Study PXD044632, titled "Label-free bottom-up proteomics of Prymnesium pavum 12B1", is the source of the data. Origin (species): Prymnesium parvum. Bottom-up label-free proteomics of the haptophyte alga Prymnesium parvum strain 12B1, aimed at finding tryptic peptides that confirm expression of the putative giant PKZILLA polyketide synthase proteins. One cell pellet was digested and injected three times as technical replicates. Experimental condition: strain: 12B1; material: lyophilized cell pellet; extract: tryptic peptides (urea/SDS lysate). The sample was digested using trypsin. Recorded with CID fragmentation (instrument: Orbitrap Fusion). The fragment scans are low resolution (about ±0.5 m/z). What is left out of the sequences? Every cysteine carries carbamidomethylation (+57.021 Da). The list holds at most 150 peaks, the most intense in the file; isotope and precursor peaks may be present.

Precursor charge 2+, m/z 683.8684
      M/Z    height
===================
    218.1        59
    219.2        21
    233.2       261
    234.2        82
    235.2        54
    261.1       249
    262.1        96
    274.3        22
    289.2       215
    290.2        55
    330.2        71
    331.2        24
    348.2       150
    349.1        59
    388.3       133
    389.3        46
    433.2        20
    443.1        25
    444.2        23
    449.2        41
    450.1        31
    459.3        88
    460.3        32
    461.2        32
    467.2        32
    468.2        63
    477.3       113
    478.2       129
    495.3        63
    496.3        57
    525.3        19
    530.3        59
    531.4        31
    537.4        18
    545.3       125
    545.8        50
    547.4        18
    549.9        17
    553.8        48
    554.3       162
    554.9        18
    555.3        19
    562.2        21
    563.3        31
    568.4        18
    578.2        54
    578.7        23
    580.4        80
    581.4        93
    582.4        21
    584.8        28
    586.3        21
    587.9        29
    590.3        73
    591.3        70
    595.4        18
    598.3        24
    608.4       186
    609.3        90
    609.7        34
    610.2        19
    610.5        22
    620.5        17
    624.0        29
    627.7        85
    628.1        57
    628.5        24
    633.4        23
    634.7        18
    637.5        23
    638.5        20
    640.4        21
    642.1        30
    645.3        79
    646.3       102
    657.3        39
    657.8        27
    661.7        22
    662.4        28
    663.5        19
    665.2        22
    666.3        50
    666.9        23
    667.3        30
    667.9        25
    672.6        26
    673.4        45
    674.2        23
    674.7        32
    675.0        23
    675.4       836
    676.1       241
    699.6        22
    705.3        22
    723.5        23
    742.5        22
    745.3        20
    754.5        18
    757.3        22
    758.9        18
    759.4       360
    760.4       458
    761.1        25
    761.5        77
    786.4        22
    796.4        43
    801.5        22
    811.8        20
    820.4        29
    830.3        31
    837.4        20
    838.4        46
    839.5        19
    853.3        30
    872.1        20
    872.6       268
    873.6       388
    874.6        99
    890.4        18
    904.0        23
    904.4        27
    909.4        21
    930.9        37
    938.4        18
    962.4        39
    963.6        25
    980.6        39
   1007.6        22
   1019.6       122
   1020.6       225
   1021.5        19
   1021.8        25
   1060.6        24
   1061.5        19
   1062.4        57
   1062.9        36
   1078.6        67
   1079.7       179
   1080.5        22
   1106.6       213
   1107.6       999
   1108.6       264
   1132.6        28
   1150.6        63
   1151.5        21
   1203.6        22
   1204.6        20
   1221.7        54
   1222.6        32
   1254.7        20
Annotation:
759.4: y8
872.6: y9
233.2: a2
261.1: b2
289.2: y3
1106.6: y11
608.4: b5
348.2: b3
388.3: y4
478.2: b4-NH3
1019.6: y10
477.3: b4-H2O
609.3: b5 isotope
459.3: y5
580.4: a5
645.3: y7
590.3: b5-H2O
330.2: b3-H2O
1078.6: b10
495.3: b4
530.3: y6
218.1: y2
389.3: y4 isotope
460.3: y5 isotope
820.4: b7-NH3
1132.6: b11-NH3
1060.6: b10-H2O
742.5: y8-NH3
1203.6: b12-NH3
1204.6: b12-NH3 isotope
837.4: b7
Possible peptides: {"LFSFINDAAVAAK": "confident"}
Molecular formula: C64H99N15O18; Monoisotopic mass: 1365.7293 Da; Share of listed intensity explained: 31%; Cleavages seen: 10 of 12; Protein match: Glycoside hydrolase family 2 catalytic domain-containing protein (AB1Y20_004957, A0AB34J2T1); Location: 225-237; Observed mass: 1365.722 Da; Stretches of unproven order: L1-F2, A12-K13